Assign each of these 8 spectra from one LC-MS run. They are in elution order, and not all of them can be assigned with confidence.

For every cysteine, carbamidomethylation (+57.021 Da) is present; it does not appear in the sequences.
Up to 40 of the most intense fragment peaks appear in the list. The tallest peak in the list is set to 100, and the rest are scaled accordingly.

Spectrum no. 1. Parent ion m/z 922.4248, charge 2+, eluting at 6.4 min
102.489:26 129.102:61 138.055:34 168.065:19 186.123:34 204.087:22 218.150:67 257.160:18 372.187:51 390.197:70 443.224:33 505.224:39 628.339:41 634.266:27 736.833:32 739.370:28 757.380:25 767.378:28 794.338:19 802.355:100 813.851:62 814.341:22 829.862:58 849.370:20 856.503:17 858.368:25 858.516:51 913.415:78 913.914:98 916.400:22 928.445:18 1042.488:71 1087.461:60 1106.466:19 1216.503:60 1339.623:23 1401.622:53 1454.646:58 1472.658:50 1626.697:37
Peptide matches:
* GKADAGKEGNNPAEN(+0.98)GDAK | 99%
Matched intensity: 84%
Species: Homo sapiens
Precursor neutral mass: 1842.835 Da
Order taken from the database: G1-K2, G6-K7, G9-N10, P12-A13, G16-D17
Annotated peaks: 218.150 y2 | 390.197 y4 | 505.224 y5 | 634.266 y6 | 802.355 y8 | 916.400 y9 | 1087.461 y11 | 1216.503 y12 | 1401.622 y14 | 1472.658 y15 | 736.833 y15++ | 794.338 y16++ | 829.862 y17++ | 186.123 b2 | 257.160 b3 | 372.187 b4 | 443.224 b5 | 628.339 b7 | 757.380 b8 | 928.445 b10 | 1042.488 b11 | 1339.623 b14 | 1454.646 b15 | 1626.697 b17 | 813.851 b17++ | 849.370 b18++ | 129.102 y1-H2O | 739.370 b8-H2O | 913.415 p-H2O++ | 913.914 p-NH3++

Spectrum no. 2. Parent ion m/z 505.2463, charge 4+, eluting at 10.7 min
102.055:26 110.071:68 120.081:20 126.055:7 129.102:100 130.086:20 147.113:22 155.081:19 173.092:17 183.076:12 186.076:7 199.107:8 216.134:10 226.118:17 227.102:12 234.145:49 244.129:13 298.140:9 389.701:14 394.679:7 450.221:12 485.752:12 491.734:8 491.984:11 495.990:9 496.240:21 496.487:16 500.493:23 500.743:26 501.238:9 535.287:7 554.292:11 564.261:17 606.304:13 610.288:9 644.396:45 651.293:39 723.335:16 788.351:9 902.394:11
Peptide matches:
* EADKKPEAFVNHSNSESK picked at isotope +1 | 99%
Matched intensity: 73%
Species: Homo sapiens
Precursor neutral mass: 2016.956 Da (M+1 peak)
Order taken from the database: E1-K5, P6-E7, A8-F9, S15-E16
Annotated peaks: 147.113 y1 | 234.145 y2 | 450.221 y4 | 564.261 y5 | 651.293 y6 | 788.351 y7 | 394.679 y7++ | 902.394 y8 | 501.238 y9++ | 610.288 y11++ | 723.335 y13++ | 129.102 y1-H2O | 130.086 y1-NH3 | 216.134 y2-H2O | 183.076 b2-H2O | 554.292 b5-H2O | 102.055 a1 | 173.092 a2 | 500.493 p-H2O++++ | 500.743 p-NH3++++ | 199.107 int(PE-CO) | 227.102 int(PE) | 244.129 int(DK) | 298.140 int(PEA) | 110.071 imm H | 120.081 imm F

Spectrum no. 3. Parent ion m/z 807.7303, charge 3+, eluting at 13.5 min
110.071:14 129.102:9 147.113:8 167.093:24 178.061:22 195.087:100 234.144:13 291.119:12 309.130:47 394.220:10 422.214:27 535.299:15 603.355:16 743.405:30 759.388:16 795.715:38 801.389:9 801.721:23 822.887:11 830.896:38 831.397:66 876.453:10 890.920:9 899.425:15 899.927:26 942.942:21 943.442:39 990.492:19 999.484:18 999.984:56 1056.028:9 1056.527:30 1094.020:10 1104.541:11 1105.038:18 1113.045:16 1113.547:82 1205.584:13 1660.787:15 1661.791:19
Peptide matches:
* GHNILSHPETQSQNSADRNVSK picked at isotope +2 | 99%
Matched intensity: 89%
Species: Homo sapiens
Precursor neutral mass: 2420.169 Da (M+2 peak)
Order taken from the database: G1-H2, P8-Q11, S12-Q13, S15-D17, R18-V20
Annotated peaks: 147.113 y1 | 234.144 y2 | 603.355 y5 | 876.453 y8 | 990.492 y9 | 1205.584 y11 | 1660.787 y15 | 830.896 y15++ | 899.425 y16++ | 942.942 y17++ | 999.484 y18++ | 1056.028 y19++ | 1113.045 y20++ | 195.087 b2 | 309.130 b3 | 422.214 b4 | 535.299 b5 | 759.388 b7 | 129.102 y1-H2O | 890.920 y16-NH3++ | 1104.541 y20-NH3++ | 291.119 b3-H2O | 167.093 a2 | 394.220 a4 | 801.389 p-NH3+++ | 110.071 imm H | 801.721 p-NH3+++ M+1 | 831.397 y15++ M+1 | 899.927 y16++ M+1 | 943.442 y17++ M+1 | 999.984 y18++ M+1 | 1056.527 y19++ M+1 | 1105.038 y20-NH3++ M+1 | 1113.547 y20++ M+1 | 1661.791 y15 M+1

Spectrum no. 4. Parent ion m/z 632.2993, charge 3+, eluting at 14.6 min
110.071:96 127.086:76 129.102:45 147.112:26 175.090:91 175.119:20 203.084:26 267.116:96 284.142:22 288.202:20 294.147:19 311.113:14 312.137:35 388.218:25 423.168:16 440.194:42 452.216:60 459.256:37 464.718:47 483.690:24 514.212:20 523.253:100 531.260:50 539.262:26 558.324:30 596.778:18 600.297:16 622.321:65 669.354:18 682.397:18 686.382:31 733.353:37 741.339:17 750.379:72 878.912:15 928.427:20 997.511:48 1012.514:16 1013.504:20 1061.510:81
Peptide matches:
* HCADHFLNSEHKEIR picked at isotope +2 | 65%
* anything else | 35%
Precursor neutral mass: 1893.876 Da (M+2 peak)
Annotated peaks: 175.119 y1 | 288.202 y2 | 682.397 y5 | 1012.514 y8 | 311.113 b5++ | 110.071 imm H

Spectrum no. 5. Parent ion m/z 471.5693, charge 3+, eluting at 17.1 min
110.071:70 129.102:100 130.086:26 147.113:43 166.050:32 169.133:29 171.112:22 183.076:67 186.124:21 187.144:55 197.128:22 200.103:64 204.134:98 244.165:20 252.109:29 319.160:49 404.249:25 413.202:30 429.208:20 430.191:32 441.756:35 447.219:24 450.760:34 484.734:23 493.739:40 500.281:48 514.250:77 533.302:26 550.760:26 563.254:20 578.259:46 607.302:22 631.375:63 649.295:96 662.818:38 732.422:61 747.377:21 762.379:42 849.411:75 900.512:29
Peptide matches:
* AQINHSIAMQN(+0.98)GK | 99%
Matched intensity: 63%
Species: Homo sapiens
Precursor neutral mass: 1411.686 Da
Order taken from the database: A1-Q2
Annotated peaks: 147.113 y1 | 204.134 y2 | 319.160 y3 | 447.219 y4 | 578.259 y5 | 649.295 y6 | 762.379 y7 | 849.411 y8 | 493.739 y9++ | 550.760 y10++ | 607.302 y11++ | 200.103 b2 | 129.102 y1-H2O | 130.086 y1-NH3 | 186.124 y2-H2O | 429.208 y4-H2O | 430.191 y4-NH3 | 484.734 y9-H2O++ | 662.818 y12-NH3++ | 183.076 b2-NH3 | 747.377 b7-NH3 | 252.109 int(NH) | 110.071 imm H

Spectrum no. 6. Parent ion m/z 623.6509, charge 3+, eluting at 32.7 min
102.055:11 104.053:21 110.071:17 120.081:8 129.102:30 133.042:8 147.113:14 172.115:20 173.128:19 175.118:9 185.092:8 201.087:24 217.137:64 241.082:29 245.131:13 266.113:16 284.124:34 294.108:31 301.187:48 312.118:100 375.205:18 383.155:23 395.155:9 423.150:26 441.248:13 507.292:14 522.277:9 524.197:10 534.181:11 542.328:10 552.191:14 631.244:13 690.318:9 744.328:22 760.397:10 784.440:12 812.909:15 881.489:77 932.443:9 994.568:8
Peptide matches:
* MLNTN(+0.98)YHLPPSPKPMK | 50%
* MLN(+0.98)TNYHLPPSPKPMK | 35%
* anything else | 15%
The fragments leave the site open.
Species: Homo sapiens
Precursor neutral mass: 1867.931 Da
Annotated peaks for the leading candidate: 147.113 y1 | 375.205 y3 | 784.440 y7 | 881.489 y8 | 441.248 y8++ | 994.568 y9 | 812.909 y14++ | 245.131 b2 | 129.102 y1-H2O | 217.137 a2 | 507.292 int(PPSPK) | 104.053 imm M | 110.071 imm H

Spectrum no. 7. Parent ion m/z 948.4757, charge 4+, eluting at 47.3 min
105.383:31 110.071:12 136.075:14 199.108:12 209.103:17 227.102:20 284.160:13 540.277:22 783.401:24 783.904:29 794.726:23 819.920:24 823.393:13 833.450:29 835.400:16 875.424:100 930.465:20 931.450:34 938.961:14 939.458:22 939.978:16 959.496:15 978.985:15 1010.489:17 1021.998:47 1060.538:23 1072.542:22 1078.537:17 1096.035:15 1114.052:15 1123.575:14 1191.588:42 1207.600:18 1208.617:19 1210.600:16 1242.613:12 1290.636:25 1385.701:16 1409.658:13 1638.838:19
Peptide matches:
* APSANVPQSSAISPTPEISSETPGYIYSSNFHAVKR picked at isotope +1 | 90%
Matched intensity: 42%
Species: Homo sapiens
Precursor neutral mass: 3789.874 Da (M+1 peak)
Order taken from the database: P2-V6, P7-S10, P14-T15, P16-E17, S19-T22, P23-I26, Y27-R36
Annotated peaks: 1208.617 y10 | 1638.838 y14 | 819.920 y14++ | 1021.998 y18++ | 1078.537 y19++ | 1191.588 y21++ | 794.726 y21+++ | 1290.636 y23++ | 930.465 y35++++ | 540.277 b6 | 939.458 b10 | 1010.489 b11 | 1123.575 b12 | 1210.600 b13 | 835.400 b9-NH3 | 110.071 imm H | 136.075 imm Y

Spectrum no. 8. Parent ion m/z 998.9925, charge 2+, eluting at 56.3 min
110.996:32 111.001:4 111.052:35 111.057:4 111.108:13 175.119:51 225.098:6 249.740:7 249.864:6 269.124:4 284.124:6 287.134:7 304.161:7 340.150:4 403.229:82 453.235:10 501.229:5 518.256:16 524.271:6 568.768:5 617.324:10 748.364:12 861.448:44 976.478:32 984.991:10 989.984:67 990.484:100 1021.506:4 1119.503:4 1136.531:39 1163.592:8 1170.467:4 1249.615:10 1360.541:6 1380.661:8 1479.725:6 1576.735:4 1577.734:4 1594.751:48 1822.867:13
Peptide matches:
* HRLQ(+0.98)NEIEDLMVDVER | 55%
* HRLQN(+0.98)EIEDLMVDVER | 35%
The fragments leave the site open.
Precursor neutral mass: 1995.970 Da
Annotated peaks for the leading candidate: 175.119 y1 | 304.161 y2 | 403.229 y3 | 518.256 y4 | 617.324 y5 | 748.364 y6 | 861.448 y7 | 976.478 y8 | 1021.506 b8 | 1136.531 b9 | 568.768 b9++ | 1249.615 b10 | 1380.661 b11 | 1479.725 b12 | 1594.751 b13 | 1822.867 b15 | 287.134 y2-NH3 | 501.229 y4-NH3 | 1119.503 b9-NH3 | 1576.735 b13-H2O | 1577.734 b13-NH3 | 989.984 p-H2O++ | 990.484 p-NH3++

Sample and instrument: Biological source: Homo sapiens. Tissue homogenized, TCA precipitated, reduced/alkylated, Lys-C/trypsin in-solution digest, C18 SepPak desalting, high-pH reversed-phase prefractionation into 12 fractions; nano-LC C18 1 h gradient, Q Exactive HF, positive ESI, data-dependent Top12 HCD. Conditions of this sample: material: right atrium biopsy; clinical group: mitral valve regurgitation; fraction: 2. The digestion used trypsin. Ion dissociation was performed by HCD.